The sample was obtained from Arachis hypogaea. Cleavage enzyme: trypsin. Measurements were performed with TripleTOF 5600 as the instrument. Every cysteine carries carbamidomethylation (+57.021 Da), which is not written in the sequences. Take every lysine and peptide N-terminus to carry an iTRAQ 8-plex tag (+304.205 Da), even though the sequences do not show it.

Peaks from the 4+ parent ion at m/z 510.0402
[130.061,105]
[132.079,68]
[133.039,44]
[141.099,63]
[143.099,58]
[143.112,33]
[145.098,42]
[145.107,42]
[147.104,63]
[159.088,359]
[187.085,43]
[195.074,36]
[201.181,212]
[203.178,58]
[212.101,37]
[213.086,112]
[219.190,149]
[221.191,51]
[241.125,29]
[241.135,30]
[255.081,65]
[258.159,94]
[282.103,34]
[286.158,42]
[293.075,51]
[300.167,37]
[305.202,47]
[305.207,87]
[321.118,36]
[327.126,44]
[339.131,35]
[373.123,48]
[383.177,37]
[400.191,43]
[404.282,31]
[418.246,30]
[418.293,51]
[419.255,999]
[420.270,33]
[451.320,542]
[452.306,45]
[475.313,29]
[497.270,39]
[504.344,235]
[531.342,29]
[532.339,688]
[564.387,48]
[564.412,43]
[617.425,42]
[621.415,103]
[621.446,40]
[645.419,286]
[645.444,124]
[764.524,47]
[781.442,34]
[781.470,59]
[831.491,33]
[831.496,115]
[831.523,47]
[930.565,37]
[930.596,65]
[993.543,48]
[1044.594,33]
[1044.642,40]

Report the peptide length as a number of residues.
12 residues in total.

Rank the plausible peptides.
NILWVNPDCGLK (confident, 99%)

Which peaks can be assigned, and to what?
451.320 [y1]; 564.412 [y2]; 621.415 [y3]; 781.442 [y4]; 993.543 [y6]; 497.270 [y6 2+]; 419.255 [b1]; 532.339 [b2]; 645.419 [b3]; 831.496 [b4]; 930.565 [b5]; 1044.594 [b6]; 504.344 [a2]; 617.425 [a3]; 212.101 [internal NP]; 213.086 [internal PD]; 300.167 [internal LW]; 327.126 [internal NPD]

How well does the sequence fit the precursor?
The calculated m/z is 510.0407, so the error is -1.1 ppm.

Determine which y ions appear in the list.
y1, y2, y3, y4 and y6.

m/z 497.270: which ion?
For m/z 497.270, the assignment is y6 2+: the last 6 residues (PDCGLK), charge 2+.

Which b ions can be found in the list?
b1, b2, b3, b4, b5 and b6.